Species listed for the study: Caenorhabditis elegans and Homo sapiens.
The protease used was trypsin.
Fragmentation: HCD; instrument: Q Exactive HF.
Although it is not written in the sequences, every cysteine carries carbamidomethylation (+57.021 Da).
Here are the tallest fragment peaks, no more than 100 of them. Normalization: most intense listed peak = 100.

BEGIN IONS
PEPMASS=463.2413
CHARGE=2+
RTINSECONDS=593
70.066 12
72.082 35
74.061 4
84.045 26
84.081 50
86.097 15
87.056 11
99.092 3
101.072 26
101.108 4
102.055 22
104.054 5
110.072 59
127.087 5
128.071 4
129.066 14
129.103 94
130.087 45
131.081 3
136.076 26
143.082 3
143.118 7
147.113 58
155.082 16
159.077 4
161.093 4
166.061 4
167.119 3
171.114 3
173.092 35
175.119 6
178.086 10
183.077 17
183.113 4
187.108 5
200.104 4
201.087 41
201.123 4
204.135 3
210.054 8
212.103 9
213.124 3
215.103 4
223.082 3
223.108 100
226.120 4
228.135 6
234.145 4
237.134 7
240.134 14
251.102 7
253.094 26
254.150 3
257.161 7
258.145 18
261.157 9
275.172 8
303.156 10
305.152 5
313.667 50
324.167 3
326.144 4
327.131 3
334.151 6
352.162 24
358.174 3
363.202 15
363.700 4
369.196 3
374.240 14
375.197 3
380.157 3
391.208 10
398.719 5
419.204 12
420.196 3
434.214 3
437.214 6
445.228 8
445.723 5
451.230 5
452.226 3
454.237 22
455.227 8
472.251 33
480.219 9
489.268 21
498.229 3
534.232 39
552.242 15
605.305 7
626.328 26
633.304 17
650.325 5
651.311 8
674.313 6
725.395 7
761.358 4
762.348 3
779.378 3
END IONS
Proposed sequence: EAVHDVQK (secure)
Calculated monoisotopic mass: 924.4665 Da; Precursor mass error: +1.7 ppm; Backbone bonds with an ion: 7 of 7; Organism: Caenorhabditis elegans; Observed mass: 924.468 Da
Explained peaks:
72.082	imm(V)
84.045	imm(E-18)
84.081	imm(K-17)
101.072	imm(Q)
101.108	imm(K)
102.055	a1
110.072	imm(H)
129.103	y1-18
130.087	y1-17
143.118	internal AV-28
147.113	y1
171.114	internal AV
173.092	a2
183.077	b2-18
187.108	internal DV-28
201.087	b2
215.103	internal DV
228.135	internal VQ
237.134	internal VH
253.094	internal HD
257.161	y2-18
258.145	y2-17
275.172	y2
305.152	y5-17^2
313.667	y5^2
352.162	internal VHD
363.202	y6^2
374.240	y3
398.719	y7^2
419.204	b4-18
437.214	b4
451.230	internal VHDV
454.237	prec-18^2
480.219	internal HDVQ
489.268	y4
534.232	b5-18
552.242	b5
626.328	y5
633.304	b6-18
651.311	b6
725.395	y6
761.358	b7-18
762.348	b7-17